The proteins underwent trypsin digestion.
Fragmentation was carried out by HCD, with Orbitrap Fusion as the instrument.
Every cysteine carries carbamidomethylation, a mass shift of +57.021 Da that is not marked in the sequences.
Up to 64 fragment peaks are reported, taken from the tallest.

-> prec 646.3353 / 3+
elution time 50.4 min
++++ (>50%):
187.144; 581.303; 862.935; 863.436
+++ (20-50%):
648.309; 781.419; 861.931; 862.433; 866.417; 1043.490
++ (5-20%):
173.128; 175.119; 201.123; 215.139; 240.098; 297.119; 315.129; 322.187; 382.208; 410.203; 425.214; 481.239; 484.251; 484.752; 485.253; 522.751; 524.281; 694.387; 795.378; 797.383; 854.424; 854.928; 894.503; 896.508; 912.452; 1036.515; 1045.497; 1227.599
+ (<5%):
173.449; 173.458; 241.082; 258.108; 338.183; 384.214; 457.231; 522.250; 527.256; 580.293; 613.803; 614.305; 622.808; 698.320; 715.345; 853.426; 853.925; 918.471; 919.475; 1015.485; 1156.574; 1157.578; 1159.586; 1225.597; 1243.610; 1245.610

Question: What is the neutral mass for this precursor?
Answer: By the relation M = (m/z − 1.00728) × 3, M is 1935.984 Da.

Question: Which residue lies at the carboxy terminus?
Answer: Arginine, i.e. R.

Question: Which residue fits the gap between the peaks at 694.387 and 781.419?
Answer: Gap 87.032: serine (S), residue mass 87.032.

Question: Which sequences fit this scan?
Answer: {"TIGTRPDNGMLSLGVSYR": 0.99}

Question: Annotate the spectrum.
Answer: a2+ (187.144), y5+ (581.303), y16++ 13C3 (863.436), y16++ 13C2 (862.935), y16++ 13C (862.433), y7+ (781.419), y16++ (861.931), b10+ (1043.490), y6+ (694.387), b2+ (215.139), y7-H2O++ (382.208), y8+ (894.503), y3+ (425.214), b9+ (912.452), internal LS-CO (173.128), y4+ (524.281), y1+ (175.119), internal LS (201.123), y16-NH3++ 13C3 (854.928), b10++ 13C (522.751), y16-NH3++ 13C2 (854.424), b11+ 13C (1157.578), b10++ (522.250), b12-H2O+ (1225.597), y2+ (338.183), b11+ (1156.574), y16-NH3++ 13C (853.925), b12+ (1243.610), y17++ (918.471), y16-NH3++ (853.426)

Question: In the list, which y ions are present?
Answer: y1, y2, y3, y4, y5, y6, y7, y8, y16 and y17.

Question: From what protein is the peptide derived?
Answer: Outer membrane protein A (ompA, P0A911), residues 173 to 190.